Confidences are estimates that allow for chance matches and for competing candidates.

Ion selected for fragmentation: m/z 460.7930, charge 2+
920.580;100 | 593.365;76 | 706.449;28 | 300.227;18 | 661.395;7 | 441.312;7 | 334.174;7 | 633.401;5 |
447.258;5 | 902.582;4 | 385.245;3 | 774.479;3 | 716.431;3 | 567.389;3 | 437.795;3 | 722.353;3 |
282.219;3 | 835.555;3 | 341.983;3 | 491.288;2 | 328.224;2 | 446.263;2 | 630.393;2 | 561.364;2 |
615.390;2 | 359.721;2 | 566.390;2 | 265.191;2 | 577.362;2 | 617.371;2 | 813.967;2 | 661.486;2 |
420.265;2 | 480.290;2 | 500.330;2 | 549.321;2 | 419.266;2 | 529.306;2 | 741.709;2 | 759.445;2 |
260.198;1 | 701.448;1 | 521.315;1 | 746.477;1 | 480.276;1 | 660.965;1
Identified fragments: y2 = 260.198 | y4 = 480.276 | y5 = 593.365 | y6 = 706.449 | b2 = 328.224 | b3 = 441.312 | b5 = 661.395 | b6 = 774.479 | a2 = 300.227 | a5 = 633.401 | prec = 920.580 | ILGY internal = 447.258
Assignment: K(hib)ILGYIK (confidence 0.45); K(hib)LLGYLK (confidence 0.45)
Measured neutral mass: 919.571 Da

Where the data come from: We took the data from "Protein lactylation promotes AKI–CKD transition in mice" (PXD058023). The sample derives from Mus musculus. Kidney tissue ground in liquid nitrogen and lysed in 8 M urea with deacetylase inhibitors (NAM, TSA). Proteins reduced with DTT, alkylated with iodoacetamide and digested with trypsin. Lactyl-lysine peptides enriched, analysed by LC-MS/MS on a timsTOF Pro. Sample details: material: kidney. Enzymatic digestion was performed using trypsin. For these measurements the instrument was timsTOF Pro. Multiply charged fragments may be listed at their singly charged m/z, since the data were charge-deconvoluted.